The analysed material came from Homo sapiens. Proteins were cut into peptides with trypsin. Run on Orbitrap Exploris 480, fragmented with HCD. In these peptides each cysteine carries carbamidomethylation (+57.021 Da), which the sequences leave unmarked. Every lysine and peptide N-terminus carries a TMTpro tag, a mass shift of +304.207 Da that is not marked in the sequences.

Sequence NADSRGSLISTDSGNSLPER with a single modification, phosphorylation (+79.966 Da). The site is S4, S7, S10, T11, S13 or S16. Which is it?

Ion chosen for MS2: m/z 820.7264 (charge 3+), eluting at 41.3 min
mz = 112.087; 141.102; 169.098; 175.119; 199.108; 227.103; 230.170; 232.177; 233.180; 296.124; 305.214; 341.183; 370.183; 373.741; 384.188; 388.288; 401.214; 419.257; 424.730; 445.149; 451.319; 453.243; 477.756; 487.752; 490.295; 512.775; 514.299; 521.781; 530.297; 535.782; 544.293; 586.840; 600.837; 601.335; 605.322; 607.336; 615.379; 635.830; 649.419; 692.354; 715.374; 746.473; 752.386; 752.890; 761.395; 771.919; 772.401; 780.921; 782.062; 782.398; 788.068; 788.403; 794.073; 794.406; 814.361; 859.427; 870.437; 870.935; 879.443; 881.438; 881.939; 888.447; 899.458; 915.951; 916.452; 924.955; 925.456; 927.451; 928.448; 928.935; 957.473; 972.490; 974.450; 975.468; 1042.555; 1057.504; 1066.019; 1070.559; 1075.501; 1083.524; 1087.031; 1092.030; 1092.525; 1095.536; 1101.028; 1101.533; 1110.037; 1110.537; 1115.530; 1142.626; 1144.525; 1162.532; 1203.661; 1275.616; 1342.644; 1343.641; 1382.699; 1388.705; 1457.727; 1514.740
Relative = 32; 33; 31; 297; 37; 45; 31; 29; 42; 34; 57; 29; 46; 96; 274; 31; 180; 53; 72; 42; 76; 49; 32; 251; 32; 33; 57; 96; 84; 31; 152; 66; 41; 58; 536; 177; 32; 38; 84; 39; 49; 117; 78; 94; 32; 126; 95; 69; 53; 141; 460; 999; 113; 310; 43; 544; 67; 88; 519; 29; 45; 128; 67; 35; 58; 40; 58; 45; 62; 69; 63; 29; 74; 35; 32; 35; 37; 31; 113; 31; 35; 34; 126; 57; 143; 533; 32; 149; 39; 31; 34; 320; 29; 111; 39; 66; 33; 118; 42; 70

The modification is on S7: NADSRGS(ph)LISTDSGNSLPER. Checked against b5++ at 424.730, b6++ at 453.243 and b4 at 692.354: S7 fits, no fit for S4. The evidence from y11 at 1162.532, y12 at 1275.616 and y13 at 1388.705 fits S7 and not S10. y10 at 1075.501, y11 at 1162.532 and y13 at 1388.705 can be explained by S7 but not by T11.

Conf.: 99%
Peak identities: R-NH3 immonium 112.09 | y1 175.12 | int PE-CO 199.11 | int PE 227.10 | intact tag 305.21 | y3-NH3 384.19 | y3 401.21 | b1 419.26 | b5++ 424.73 | b6++ 453.24 | b7-H3PO4++ 487.75 | b2 490.30 | y4 514.30 | b8-H3PO4++ 544.29 | b9-H3PO4++ 600.84 | y5 601.34 | b3 605.32 | b4 692.35 | y6 715.37 | b12-H3PO4++ 752.39 | b12-H3PO4++ 13C 752.89 | y7 772.40 | p-H3PO4+++ 788.07 | p-H3PO4+++ 13C 788.40 | y8 859.43 | y17-H3PO4++ 879.44 | b15-H3PO4++ 881.44 | b15-H3PO4++ 13C 881.94 | b6-NH3 888.45 | b16-H3PO4++ 924.96 | b16-H3PO4++ 13C 925.46 | y9 974.45 | y10 1075.50 | y11-H2O 1144.53 | y11 1162.53 | y12 1275.62 | y13 1388.71 | y14-H3PO4 1457.73 | y15-H3PO4 1514.74